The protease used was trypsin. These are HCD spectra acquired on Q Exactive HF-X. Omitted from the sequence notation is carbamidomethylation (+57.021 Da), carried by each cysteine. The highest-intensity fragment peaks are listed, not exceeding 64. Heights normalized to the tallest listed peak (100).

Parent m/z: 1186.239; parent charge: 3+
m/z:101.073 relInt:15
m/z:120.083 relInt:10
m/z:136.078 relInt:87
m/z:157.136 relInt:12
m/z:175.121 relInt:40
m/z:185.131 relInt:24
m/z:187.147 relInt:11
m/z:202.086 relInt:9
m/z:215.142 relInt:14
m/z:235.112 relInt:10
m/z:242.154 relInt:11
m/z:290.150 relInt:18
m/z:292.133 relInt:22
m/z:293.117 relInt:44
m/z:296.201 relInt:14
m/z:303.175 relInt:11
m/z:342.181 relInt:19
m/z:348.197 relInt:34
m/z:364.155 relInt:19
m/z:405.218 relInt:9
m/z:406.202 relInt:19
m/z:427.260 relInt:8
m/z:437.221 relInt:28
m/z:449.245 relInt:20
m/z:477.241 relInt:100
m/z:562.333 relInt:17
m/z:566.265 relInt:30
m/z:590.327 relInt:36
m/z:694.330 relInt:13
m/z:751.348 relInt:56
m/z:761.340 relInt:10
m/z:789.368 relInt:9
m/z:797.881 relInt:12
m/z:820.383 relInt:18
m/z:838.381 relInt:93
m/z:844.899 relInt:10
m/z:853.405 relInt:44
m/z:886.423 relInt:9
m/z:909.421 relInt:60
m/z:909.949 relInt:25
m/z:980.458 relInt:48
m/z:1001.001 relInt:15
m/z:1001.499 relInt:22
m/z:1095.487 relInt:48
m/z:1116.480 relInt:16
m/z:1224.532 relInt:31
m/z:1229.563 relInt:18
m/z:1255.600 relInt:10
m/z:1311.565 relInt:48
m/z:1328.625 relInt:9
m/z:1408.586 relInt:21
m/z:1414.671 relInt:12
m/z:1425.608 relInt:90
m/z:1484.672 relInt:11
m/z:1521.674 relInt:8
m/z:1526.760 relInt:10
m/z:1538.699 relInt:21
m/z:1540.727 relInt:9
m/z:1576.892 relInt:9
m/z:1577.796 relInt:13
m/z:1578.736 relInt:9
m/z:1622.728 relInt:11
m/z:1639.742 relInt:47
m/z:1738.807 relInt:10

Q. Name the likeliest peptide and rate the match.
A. LAYEIN[Deamidated]DFKDGFYQLVTINSEDAASGQEFDR - 95%

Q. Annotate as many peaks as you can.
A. {"101.07": "imm(Q)", "120.08": "imm(F)", "136.08": "imm(Y)", "157.14": "a2", "175.12": "y1", "185.13": "b2", "187.15": "internal TI-CO", "202.09": "internal NS", "215.14": "internal TI", "235.11": "internal AY", "242.15": "internal QL", "290.15": "y2", "292.13": "internal YQ", "293.12": "internal YE", "348.20": "b3", "364.16": "internal AYE", "405.22": "internal YQL", "406.20": "internal YEI", "437.22": "y3", "449.25": "a4", "477.24": "b4", "562.33": "a5", "566.27": "y4", "590.33": "b5", "694.33": "y5", "751.35": "y6", "761.34": "y14-NH3^2", "789.37": "b13^2", "820.38": "b7", "838.38": "y7", "853.41": "b14^2", "909.42": "y8", "909.95": "b15^2", "980.46": "y9", "1001.00": "b17-H2O^2", "1001.50": "b17-NH3^2", "1095.49": "y10", "1224.53": "y11", "1311.57": "y12", "1408.59": "y13-NH3", "1414.67": "b12", "1425.61": "y13", "1521.67": "y14-NH3", "1538.70": "y14", "1540.73": "y27^2", "1622.73": "y15-NH3", "1639.74": "y15", "1738.81": "y16"}

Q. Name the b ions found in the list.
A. b2, b3, b4, b5, b7, b12, b13, b14 and b15.

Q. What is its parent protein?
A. Small ribosomal subunit protein bS6 (rpsF, A0A1D2L7S2, Brochothrix thermosphacta), residues 47 to 77.

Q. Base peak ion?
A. Assignment for m/z 477.241: b4, i.e. the first 4 residues (LAYE), charge 1+.

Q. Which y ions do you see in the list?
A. y1, y2, y3, y4, y5, y6, y7, y8, y9, y10, y11, y12, y13, y14, y15, y16 and y27.